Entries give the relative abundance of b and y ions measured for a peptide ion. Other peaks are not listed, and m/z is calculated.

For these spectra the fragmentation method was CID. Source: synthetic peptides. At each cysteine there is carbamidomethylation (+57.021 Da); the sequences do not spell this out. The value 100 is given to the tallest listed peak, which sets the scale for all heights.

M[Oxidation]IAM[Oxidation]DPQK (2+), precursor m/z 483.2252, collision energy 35
147.113 | 5 "y(1)"; 244.129 | 5 "y(4)^2"; 261.127 | 22 "b(2)"; 275.171 | 2 "y(2)"; 332.164 | 16 "b(3)"; 353.165 | 5 "y(6)^2"; 372.224 | 73 "y(3)"; 487.251 | 1 "y(4)";
594.226 | 52 "b(5)"; 634.286 | 32 "y(5)"; 691.279 | 2 "b(6)"; 705.324 | 100 "y(6)"; 818.408 | 7 "y(7)"; 819.338 | 15 "b(7)"

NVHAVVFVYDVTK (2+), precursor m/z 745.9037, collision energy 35
214.119 | 1 "b(2)"; 248.160 | 2 "y(2)"; 347.229 | 3 "y(3)"; 351.178 | 8 "b(3)"; 384.214 | 1 "b(7)^2"; 422.215 | 12 "b(4)"; 433.748 | 1 "b(8)^2"; 436.232 | 1 "y(7)^2";
462.256 | 4 "y(4)"; 515.279 | 1 "b(9)^2"; 521.283 | 14 "b(5)"; 535.300 | 1 "y(9)^2"; 570.819 | 1 "y(10)^2"; 572.793 | 1 "b(10)^2"; 620.352 | 13 "b(6)"; 622.327 | 1 "b(11)^2";
625.319 | 9 "y(5)"; 639.348 | 100 "y(11)^2"; 672.851 | 2 "b(12)^2"; 688.882 | 4 "y(12)^2"; 724.388 | 11 "y(6)"; 767.420 | 5 "b(7)"; 866.488 | 7 "b(8)"; 871.456 | 28 "y(7)";
970.524 | 36 "y(8)"; 1029.552 | 3 "b(9)"; 1069.593 | 34 "y(9)"; 1140.630 | 31 "y(10)"; 1144.579 | 4 "b(10)"; 1243.647 | 3 "b(11)"; 1277.689 | 8 "y(11)"; 1344.695 | 2 "b(12)";
1376.757 | 1 "y(12)"

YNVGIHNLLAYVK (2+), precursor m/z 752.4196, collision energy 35
246.181 | 7 "y(2)"; 278.114 | 17 "b(2)"; 377.182 | 6 "b(3)"; 409.245 | 10 "y(3)"; 434.203 | 6 "b(4)"; 456.240 | 2 "b(8)^2"; 479.279 | 10 "y(8)^2"; 480.282 | 12 "y(4)";
535.821 | 2 "y(9)^2"; 547.287 | 11 "b(5)"; 548.301 | 8 "b(10)^2"; 564.332 | 23 "y(10)^2"; 593.366 | 14 "y(5)"; 613.866 | 61 "y(11)^2"; 629.833 | 5 "b(11)^2"; 670.888 | 12 "y(12)^2";
679.367 | 3 "b(12)^2"; 684.346 | 15 "b(6)"; 706.450 | 9 "y(6)"; 798.389 | 5 "b(7)"; 820.493 | 30 "y(7)"; 911.473 | 9 "b(8)"; 957.552 | 100 "y(8)"; 1024.557 | 18 "b(9)";
1070.636 | 14 "y(9)"; 1095.595 | 22 "b(10)"; 1127.657 | 56 "y(10)"; 1226.726 | 9 "y(11)"; 1258.658 | 20 "b(11)"; 1340.769 | 2 "y(12)"; 1357.726 | 19 "b(12)"

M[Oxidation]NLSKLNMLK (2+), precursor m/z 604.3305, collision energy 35
260.197 | 64 "y(2)"; 262.086 | 38 "b(2)"; 352.194 | 10 "b(6)^2"; 375.170 | 29 "b(3)"; 391.237 | 15 "y(3)"; 409.215 | 27 "b(7)^2"; 417.249 | 20 "y(7)^2"; 462.202 | 38 "b(4)";
474.736 | 15 "b(8)^2"; 505.280 | 45 "y(4)"; 530.813 | 39 "y(9)^2"; 531.278 | 64 "b(9)^2"; 618.364 | 65 "y(5)"; 703.381 | 20 "b(6)"; 746.459 | 27 "y(6)"; 817.424 | 28 "b(7)";
833.491 | 100 "y(7)"; 946.575 | 60 "y(8)"; 948.464 | 39 "b(8)"; 1060.618 | 62 "y(9)"; 1061.548 | 61 "b(9)"

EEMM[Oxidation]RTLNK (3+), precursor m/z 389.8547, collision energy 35
131.081 | 1 "y(2)^2"; 147.113 | 4 "y(1)"; 238.147 | 2 "y(4)^2"; 259.092 | 2 "b(2)"; 261.156 | 19 "y(2)"; 316.198 | 80 "y(5)^2"; 347.138 | 3 "b(5)^2"; 374.240 | 31 "y(3)";
389.716 | 20 "y(6)^2"; 390.133 | 20 "b(3)"; 397.662 | 1 "b(6)^2"; 454.204 | 1 "b(7)^2"; 455.236 | 100 "y(7)^2"; 475.287 | 16 "y(4)"; 511.226 | 4 "b(8)^2"; 519.757 | 16 "y(8)^2";
631.389 | 1 "y(5)"; 778.424 | 1 "y(6)"